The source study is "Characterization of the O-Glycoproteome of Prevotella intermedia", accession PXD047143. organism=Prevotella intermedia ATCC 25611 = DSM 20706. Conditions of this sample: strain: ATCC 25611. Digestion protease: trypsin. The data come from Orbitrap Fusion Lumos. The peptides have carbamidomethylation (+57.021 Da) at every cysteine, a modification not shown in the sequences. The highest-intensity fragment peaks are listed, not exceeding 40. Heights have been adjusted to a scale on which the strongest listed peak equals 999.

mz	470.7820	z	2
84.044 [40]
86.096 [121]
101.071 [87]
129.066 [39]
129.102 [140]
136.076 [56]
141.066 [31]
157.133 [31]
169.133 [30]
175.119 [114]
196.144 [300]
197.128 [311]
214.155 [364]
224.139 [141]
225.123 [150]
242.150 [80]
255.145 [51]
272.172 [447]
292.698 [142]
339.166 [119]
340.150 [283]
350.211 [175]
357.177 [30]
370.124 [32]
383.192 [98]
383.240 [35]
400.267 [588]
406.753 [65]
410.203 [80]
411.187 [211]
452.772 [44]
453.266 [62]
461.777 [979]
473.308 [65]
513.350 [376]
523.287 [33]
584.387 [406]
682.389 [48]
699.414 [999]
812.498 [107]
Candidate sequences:
- QLDAIKPR (prob. 99%)
Molecular formula: C41H73N13O12
Calculated monoisotopic mass: 939.5502 Da
Matched intensity: 83%
Cleavages seen: 7 of 7
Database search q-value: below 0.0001
Stretches of unproven order: none
Peak identities: immonium Q-NH3 84.044, immonium L/I 86.096, a1 101.071, y1 175.119, a2 214.155, b2-H2O 224.139, b2-NH3 225.123, b2 242.150, y2-NH3 255.145, y2 272.172, y5^2 292.698, b3-H2O 339.166, b3-NH3 340.150, y6^2 350.211, b3 357.177, y3-NH3 383.240, y3 400.267, y7^2 406.753, b4-H2O 410.203, b4-NH3 411.187, precursor-H2O^2 461.777, y4 513.350, b5-H2O 523.287, y5 584.387, y6-NH3 682.389, y6 699.414, y7 812.498